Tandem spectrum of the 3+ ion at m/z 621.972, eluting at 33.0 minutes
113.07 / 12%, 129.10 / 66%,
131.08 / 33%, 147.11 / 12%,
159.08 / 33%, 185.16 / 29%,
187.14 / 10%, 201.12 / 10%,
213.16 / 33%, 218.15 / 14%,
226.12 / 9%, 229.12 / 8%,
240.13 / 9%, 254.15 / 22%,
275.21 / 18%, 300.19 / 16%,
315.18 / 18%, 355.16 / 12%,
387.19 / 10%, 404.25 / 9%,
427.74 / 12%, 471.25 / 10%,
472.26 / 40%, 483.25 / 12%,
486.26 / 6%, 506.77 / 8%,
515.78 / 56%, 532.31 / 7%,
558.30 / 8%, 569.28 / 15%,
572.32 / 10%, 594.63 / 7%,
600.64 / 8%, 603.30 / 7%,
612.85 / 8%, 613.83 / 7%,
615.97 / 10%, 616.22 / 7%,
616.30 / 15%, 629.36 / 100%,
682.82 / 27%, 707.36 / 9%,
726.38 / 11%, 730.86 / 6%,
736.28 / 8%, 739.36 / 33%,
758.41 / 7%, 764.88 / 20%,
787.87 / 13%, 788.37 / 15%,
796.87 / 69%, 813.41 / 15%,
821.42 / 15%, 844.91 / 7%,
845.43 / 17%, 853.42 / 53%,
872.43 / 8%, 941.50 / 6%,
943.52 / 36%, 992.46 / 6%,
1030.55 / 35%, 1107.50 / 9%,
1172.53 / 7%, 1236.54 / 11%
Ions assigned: {"y1-H2O": 129.10, "a2": 131.08, "y1": 147.11, "b2": 159.08, "LD-CO internal": 201.12, "PQ internal": 226.12, "LD internal": 229.12, "b3-H2O": 254.15, "y2": 275.21, "y5++": 315.18, "EPQ internal": 355.16, "b4": 387.19, "y3": 404.25, "PQEK internal": 483.25, "DIKE internal": 486.26, "y4": 532.31, "y14+++": 569.28, "parent-CH4SO+++": 600.64, "parent-H2O+++": 615.97, "parent-H2O+++ isotope": 616.30, "y5": 629.36, "y11++": 682.82, "y12-CH4SO++": 707.36, "y12++": 739.36, "y6": 758.41, "y13-CH4SO++": 764.88, "y13-H2O++": 787.87, "y13-NH3++": 788.37, "y13++": 796.87, "y14-CH4SO++": 821.42, "y7": 845.43, "y14++": 853.42, "b8": 872.43, "y8": 992.46, "y9": 1107.50, "y10-CH4SO": 1172.53, "y10": 1236.54}
Proposed peptide: GTLDIKEDM(+15.99)SEPQEKK (very high, 99%)
Mods: oxidation on M9
Calculated monoisotopic mass: 1862.8932 Da
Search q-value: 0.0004
Order not fixed by the main ion series: G1-T2

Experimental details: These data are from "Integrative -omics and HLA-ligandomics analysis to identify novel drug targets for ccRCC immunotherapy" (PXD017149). In terms of species, the sample is from Homo sapiens. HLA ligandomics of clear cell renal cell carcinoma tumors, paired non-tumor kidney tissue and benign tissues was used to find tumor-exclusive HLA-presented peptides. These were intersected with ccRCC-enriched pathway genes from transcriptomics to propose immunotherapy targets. Recorded for this sample: material: tumor tissue; clinical group: clear cell renal cell carcinoma; extract: HLA class II peptides (Tü39 and L243 immunoprecipitation). The peptides were measured without protease digestion. For these measurements the instrument was LTQ Orbitrap and fragmentation was done by HCD.